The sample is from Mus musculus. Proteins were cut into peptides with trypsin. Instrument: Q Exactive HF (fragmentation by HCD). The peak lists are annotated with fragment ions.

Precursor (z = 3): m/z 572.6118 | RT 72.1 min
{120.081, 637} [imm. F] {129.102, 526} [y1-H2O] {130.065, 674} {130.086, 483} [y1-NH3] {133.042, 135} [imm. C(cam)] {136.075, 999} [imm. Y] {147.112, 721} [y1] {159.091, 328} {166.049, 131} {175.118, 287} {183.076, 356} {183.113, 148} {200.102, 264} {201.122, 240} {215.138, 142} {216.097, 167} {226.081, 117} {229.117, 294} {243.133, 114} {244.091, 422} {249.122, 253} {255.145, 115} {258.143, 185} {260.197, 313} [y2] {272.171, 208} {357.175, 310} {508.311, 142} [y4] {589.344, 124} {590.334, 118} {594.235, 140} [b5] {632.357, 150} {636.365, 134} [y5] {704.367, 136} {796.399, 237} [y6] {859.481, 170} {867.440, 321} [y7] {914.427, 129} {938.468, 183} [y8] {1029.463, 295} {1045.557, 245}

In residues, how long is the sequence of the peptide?
The peptide is 15 residues long.

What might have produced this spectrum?
YTEAEIAAAC[Carbamidomethyl]QTFLK (prob. 99%)

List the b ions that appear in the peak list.
b5.